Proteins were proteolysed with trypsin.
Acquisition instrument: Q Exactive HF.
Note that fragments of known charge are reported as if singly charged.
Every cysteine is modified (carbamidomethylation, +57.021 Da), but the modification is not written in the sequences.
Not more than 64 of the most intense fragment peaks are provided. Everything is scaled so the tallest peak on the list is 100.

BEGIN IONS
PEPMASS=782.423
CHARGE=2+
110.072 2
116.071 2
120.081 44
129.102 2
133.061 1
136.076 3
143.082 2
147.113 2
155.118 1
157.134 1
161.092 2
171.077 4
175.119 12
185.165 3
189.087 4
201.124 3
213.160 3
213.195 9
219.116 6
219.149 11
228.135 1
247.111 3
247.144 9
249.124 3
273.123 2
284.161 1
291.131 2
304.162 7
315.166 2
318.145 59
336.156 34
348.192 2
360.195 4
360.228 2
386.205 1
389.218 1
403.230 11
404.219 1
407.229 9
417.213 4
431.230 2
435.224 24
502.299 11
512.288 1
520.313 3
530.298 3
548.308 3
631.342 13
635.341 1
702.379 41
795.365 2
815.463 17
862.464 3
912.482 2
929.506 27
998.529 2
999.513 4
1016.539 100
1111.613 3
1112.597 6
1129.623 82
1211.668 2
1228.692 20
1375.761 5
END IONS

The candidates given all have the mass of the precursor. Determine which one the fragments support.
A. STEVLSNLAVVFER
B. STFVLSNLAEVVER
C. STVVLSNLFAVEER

Result: B, STFVLSNLAEVVER.

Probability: 99%
Ions assigned: y9 at 1016.539; y10 at 1129.623; b3-H2O at 318.145; imm F at 120.081; y6 at 702.379; b3 at 336.156; y8 at 929.506; b4 at 435.224; y11 at 1228.692; y7 at 815.463; y5 at 631.342; y1 at 175.119; y3 at 403.230; y4 at 502.299; int. FV-CO at 219.149; int. FV at 247.144; a4 at 407.229; y2 at 304.162; y10-NH3 at 1112.597; y12 at 1375.761; b2 at 189.087; b2-H2O at 171.077; y9-NH3 at 999.513; b4-H2O at 417.213; y10-H2O at 1111.613; b8 at 862.464; int. VL-CO at 185.165; int. LS at 201.124; int. VL at 213.160; a5 at 520.313; b5 at 548.308; b5-H2O at 530.298; int. TF at 249.124; y8-NH3 at 912.482; int. FVL at 360.228; a2 at 161.092; y9-H2O at 998.529; int. LSN at 315.166; y11-NH3 at 1211.668; int. TFV at 348.192; b6 at 635.341; int. NL at 228.135; y3-NH3 at 386.205